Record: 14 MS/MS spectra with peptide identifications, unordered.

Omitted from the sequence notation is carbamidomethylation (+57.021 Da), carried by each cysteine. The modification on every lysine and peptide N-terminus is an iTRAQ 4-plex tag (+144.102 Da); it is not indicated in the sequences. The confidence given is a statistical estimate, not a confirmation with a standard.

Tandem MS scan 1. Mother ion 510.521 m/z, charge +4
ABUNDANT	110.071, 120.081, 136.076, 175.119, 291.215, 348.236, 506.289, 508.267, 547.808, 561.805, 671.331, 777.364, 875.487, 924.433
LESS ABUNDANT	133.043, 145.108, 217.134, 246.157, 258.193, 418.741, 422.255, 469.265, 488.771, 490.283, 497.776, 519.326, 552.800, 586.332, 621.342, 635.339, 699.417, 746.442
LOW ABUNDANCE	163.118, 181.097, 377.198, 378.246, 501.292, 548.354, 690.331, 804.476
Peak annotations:
mz,ion
291.22,y(1)
348.24,y(2)
508.27,y(3)
671.33,y(4)
258.19,b(1)
586.33,b(5)
699.42,b(6)
418.74,b(7)^2+
469.27,b(8)^2+
497.78,b(9)^2+
561.81,b(10)^2+
635.34,b(11)^2+
488.77,b(9)-H2O^2+
552.80,b(10)-H2O^2+
110.07,imm(H)
120.08,imm(F)
133.04,imm(C(cam))
136.08,imm(Y)
145.11,tag ion
Peptide candidates:
1) IAAEGIHTGQFVYCGK, probability 0.99

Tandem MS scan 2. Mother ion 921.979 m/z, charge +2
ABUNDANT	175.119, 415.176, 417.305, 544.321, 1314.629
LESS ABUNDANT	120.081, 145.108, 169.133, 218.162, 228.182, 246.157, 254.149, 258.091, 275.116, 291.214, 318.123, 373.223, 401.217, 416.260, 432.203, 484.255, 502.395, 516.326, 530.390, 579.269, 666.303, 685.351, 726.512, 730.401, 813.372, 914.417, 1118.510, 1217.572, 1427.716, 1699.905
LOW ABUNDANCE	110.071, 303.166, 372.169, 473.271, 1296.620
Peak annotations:
mz,ion
175.12,y(1)
432.20,y(3)
579.27,y(4)
666.30,y(5)
813.37,y(6)
914.42,y(7)
1118.51,y(9)
318.12,y(2)-NH3
415.18,y(3)-NH3
120.08,imm(F)
145.11,tag ion
Peptide candidates:
1) GAQLPLGFTFSFPCR as its M+1 isotope, probability 0.99

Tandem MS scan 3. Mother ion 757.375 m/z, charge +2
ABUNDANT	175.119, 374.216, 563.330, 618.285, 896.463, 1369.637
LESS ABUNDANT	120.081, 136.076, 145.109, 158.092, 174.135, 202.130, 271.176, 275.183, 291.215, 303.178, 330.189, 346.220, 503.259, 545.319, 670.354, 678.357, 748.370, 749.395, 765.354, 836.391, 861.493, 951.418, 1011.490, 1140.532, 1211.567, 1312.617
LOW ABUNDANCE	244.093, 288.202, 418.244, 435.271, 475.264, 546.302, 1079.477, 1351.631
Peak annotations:
mz,ion
175.12,y(1)
288.20,y(2)
435.27,y(3)
563.33,y(4)
678.36,y(5)
749.40,y(6)
896.46,y(7)
1011.49,y(8)
1140.53,y(9)
1211.57,y(10)
1312.62,y(11)
202.13,b(1)
303.18,b(2)
374.22,b(3)
503.26,b(4)
618.29,b(5)
765.35,b(6)
836.39,b(7)
951.42,b(8)
1079.48,b(9)
158.09,y(1)-NH3
271.18,y(2)-NH3
418.24,y(3)-NH3
545.32,y(4)-H2O
546.30,y(4)-NH3
174.14,a(1)
275.18,a(2)
346.22,a(3)
475.26,a(4)
748.37,precursor-H2O^2+
244.09,internal DQ
120.08,imm(F)
145.11,tag ion
Peptide candidates:
1) GTAEDFADQFLR, probability 0.99

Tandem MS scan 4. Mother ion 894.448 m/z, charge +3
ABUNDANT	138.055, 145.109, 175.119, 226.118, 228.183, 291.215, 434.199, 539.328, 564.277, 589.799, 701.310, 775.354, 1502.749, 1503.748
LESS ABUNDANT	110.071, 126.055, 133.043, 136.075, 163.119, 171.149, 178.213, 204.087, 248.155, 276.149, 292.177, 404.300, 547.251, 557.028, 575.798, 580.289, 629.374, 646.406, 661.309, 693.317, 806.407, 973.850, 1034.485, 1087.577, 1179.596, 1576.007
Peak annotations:
mz,ion
175.12,y(1)
564.28,y(4)
693.32,y(5)
806.41,y(6)
1502.75,y(12)
276.15,b(1)
661.31,b(4)
775.35,b(5)
589.80,b(7)^2+
547.25,y(4)-NH3
248.16,a(1)
136.08,imm(Y)
145.11,tag ion
1503.75,y(12) 13C
Peptide candidates:
1) MQQENMKPQEQLTLEPYER as its M+1 isotope, probability 0.90

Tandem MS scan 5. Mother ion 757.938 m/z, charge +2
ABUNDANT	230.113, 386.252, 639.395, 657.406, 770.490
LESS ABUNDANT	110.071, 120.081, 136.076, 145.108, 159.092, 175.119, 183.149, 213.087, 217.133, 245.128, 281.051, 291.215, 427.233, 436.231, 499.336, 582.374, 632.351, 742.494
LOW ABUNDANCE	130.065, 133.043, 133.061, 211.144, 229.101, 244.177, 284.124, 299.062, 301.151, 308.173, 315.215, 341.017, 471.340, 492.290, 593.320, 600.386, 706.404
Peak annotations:
mz,ion
133.06,y(1)
230.11,y(2)
301.15,y(3)
244.18,b(1)
315.22,b(2)
386.25,b(3)
499.34,b(4)
600.39,b(5)
657.41,b(6)
770.49,b(7)
213.09,y(2)-NH3
284.12,y(3)-NH3
582.37,b(5)-H2O
639.40,b(6)-H2O
471.34,a(4)
742.49,a(7)
183.15,internal LP-CO
211.14,internal LP
217.13,internal PF-CO
245.13,internal PF
120.08,imm(F)
145.11,tag ion
Peptide candidates:
1) VAALTGLPFVTAPN, probability 0.99

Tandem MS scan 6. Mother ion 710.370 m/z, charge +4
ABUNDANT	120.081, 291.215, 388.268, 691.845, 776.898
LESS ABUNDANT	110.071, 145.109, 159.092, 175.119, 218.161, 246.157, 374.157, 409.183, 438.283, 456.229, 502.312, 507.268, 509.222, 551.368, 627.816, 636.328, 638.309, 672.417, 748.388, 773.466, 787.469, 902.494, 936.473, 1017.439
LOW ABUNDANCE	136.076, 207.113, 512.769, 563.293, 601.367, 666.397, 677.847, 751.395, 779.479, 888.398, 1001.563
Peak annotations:
mz,ion
291.22,y(1)
388.27,y(2)
502.31,y(3)
672.42,y(5)
773.47,y(6)
246.16,b(1)
456.23,b(7)^2+
512.77,b(8)^2+
563.29,b(9)^2+
627.82,b(10)^2+
691.85,b(11)^2+
748.39,b(12)^2+
776.90,b(13)^2+
218.16,a(1)
110.07,imm(H)
120.08,imm(F)
159.09,imm(W)
145.11,tag ion
Peptide candidates:
1) TPGTWSHITEQIGMFSFTGLNPK as its M+1 isotope, probability 0.99

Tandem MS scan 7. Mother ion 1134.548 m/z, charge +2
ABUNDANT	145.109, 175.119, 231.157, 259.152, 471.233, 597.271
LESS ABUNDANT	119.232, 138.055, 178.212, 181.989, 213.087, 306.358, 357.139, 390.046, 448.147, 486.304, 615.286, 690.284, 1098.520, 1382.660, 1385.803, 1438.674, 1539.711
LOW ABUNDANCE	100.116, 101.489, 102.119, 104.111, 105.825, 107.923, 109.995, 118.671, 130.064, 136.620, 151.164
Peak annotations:
mz,ion
175.12,y(1)
486.30,y(4)
1098.52,y(9)
1438.67,y(12)
1539.71,y(13)
259.15,b(1)
471.23,b(3)
615.29,b(5)
597.27,b(5)-H2O
231.16,a(1)
213.09,internal PD
357.14,internal PDGS
145.11,tag ion
Peptide candidates:
1) NPDGSITGPWCYTTSPTLR as its M+1 isotope, probability 0.90

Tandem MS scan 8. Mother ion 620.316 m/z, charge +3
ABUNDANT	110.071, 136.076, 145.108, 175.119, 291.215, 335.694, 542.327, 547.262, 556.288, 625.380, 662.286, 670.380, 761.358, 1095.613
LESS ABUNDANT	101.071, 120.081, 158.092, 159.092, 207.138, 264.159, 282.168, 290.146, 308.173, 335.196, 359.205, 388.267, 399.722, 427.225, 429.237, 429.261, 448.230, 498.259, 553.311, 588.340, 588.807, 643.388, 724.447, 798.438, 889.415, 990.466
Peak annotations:
mz,ion
175.12,y(1)
290.15,y(2)
547.26,y(4)
662.29,y(5)
761.36,y(6)
889.42,y(7)
990.47,y(8)
282.17,b(1)
429.24,b(2)
670.38,b(4)
335.69,b(4)^2+
798.44,b(5)
399.72,b(5)^2+
158.09,y(1)-NH3
101.07,imm(Q)
110.07,imm(H)
120.08,imm(F)
159.09,imm(W)
145.11,tag ion
Peptide candidates:
1) HFLQQATQVN[+0.9840]AWDR, probability 0.99

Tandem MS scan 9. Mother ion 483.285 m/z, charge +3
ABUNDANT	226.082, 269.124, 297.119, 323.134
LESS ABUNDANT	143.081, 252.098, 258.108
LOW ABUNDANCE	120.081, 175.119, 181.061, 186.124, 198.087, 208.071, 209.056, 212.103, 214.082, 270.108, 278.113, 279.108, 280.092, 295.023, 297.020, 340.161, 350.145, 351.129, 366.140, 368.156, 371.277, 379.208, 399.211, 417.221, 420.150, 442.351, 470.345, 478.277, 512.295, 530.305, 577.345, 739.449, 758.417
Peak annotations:
mz,ion
175.12,y(1)
379.21,y(3)
478.28,y(4)
577.35,y(5)
417.22,b(3)
530.31,b(4)
758.42,b(6)
399.21,b(3)-H2O
512.30,b(4)-H2O
120.08,imm(F)
Peptide candidates:
1) ANSLLDLVVFGR, probability 0.90

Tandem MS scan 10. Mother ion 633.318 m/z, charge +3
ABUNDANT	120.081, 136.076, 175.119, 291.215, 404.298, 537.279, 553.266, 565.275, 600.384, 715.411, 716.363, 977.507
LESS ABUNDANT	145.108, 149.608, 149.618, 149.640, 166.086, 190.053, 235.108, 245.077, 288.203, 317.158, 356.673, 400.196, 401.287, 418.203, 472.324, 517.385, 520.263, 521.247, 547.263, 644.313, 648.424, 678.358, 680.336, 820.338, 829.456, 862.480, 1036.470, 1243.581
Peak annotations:
mz,ion
175.12,y(1)
288.20,y(2)
401.29,y(3)
472.32,y(4)
600.38,y(5)
715.41,y(6)
862.48,y(7)
977.51,y(8)
317.16,b(2)
418.20,b(3)
565.28,b(4)
678.36,b(5)
1036.47,b(9)
400.20,b(3)-H2O
547.26,b(4)-H2O
537.28,a(4)
245.08,internal ED
120.08,imm(F)
145.11,tag ion
Peptide candidates:
1) GDTFLGGEDFDQALLR, probability 0.99

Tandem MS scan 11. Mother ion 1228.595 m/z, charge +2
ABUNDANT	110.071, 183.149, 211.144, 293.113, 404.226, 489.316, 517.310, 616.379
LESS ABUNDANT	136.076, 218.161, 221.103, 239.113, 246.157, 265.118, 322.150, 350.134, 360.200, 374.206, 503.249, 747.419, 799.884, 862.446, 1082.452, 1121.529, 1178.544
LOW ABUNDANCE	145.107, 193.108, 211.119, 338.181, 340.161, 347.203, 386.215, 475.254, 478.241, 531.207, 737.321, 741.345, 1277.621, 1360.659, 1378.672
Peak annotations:
mz,ion
531.21,y(4)
741.35,y(6)
246.16,b(1)
347.20,b(2)
404.23,b(3)
517.31,b(4)
616.38,b(5)
747.42,b(6)
862.45,b(7)
1121.53,b(10)
1178.54,b(11)
1277.62,b(12)
1378.67,b(13)
350.13,y(3)-H2O
386.22,b(3)-H2O
1360.66,b(13)-H2O
799.88,b(15)-H2O^2+
218.16,a(1)
489.32,a(4)
183.15,internal PI-CO
211.12,internal TH-CO
211.14,internal PI
221.10,internal TH-H2O
239.11,internal TH
265.12,internal YE-CO
293.11,internal YE
322.15,internal THT-H2O
338.18,internal VTH
340.16,internal THT
374.21,internal PIY
503.25,internal PIYE
110.07,imm(H)
136.08,imm(Y)
Peptide candidates:
1) TTGIVMDSGDGVTHTVPIYEGY, probability 0.99

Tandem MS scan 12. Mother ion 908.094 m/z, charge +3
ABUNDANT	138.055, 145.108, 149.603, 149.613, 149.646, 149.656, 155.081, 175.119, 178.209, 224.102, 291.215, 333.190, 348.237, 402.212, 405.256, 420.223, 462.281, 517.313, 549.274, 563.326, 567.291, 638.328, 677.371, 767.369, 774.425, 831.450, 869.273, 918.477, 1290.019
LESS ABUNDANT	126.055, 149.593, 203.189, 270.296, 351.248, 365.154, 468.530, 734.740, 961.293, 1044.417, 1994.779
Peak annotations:
mz,ion
291.22,y(1)
348.24,y(2)
405.26,y(3)
462.28,y(4)
563.33,y(5)
677.37,y(7)
774.43,y(8)
831.45,y(9)
918.48,y(10)
333.19,b(2)
420.22,b(3)
567.29,b(4)
638.33,b(5)
767.37,b(6)
402.21,b(3)-H2O
155.08,internal PG
145.11,tag ion
Peptide candidates:
1) TSSFAEPGGGGGGGGGGPGGSASGPGGTGGGK as its M+1 isotope, probability 0.90

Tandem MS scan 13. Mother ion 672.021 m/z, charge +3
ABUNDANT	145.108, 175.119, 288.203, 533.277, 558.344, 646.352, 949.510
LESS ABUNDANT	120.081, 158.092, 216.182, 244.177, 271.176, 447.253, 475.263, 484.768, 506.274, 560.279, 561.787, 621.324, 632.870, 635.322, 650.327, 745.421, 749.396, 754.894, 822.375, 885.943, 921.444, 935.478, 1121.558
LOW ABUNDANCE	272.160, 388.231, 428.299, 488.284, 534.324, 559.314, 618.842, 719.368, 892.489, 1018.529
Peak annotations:
mz,ion
175.12,y(1)
288.20,y(2)
488.28,y(4)
646.35,y(6)
745.42,y(7)
892.49,y(8)
949.51,y(9)
475.26,y(9)^2+
1121.56,y(11)
754.89,y(13)^2+
885.94,y(15)^2+
244.18,b(1)
506.27,b(3)
447.25,b(5)^2+
533.28,b(7)^2+
561.79,b(8)^2+
635.32,b(9)^2+
158.09,y(1)-NH3
271.18,y(2)-NH3
719.37,b(11)-H2O^2+
216.18,a(1)
388.23,internal DK
560.28,internal DKDG
650.33,internal FDKD
120.08,imm(F)
145.11,tag ion
Peptide candidates:
1) VFDKDGN[+0.9840]GFVSAAELR, probability 0.99

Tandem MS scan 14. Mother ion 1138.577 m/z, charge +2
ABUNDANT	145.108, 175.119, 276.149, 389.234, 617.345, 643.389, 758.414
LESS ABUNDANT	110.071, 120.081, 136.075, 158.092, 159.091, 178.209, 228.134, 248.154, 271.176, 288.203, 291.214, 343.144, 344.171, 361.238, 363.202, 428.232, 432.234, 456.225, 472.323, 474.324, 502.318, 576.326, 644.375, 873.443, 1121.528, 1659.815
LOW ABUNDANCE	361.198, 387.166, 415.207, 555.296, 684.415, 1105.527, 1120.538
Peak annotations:
mz,ion
175.12,y(1)
288.20,y(2)
472.32,y(4)
643.39,y(6)
758.41,y(7)
873.44,y(8)
1105.53,y(10)
1659.82,y(16)
276.15,b(1)
389.23,b(2)
502.32,b(3)
617.35,b(4)
158.09,y(1)-NH3
271.18,y(2)-NH3
248.15,a(1)
361.24,a(2)
474.32,a(3)
228.13,internal GGI
343.14,internal PMGG
456.23,internal PMGGI
555.30,internal PMGGIV
145.11,tag ion
Peptide candidates:
1) MLLDPMGGIVMTN[+0.9840]DGNAILR, probability 0.95

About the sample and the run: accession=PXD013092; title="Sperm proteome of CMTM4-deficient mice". Organism: Mus musculus. Sample conditions: material: sperm; itraq mix: Cmtm4 knockout and wild type. For digestion, trypsin was used. Measured on Q Exactive.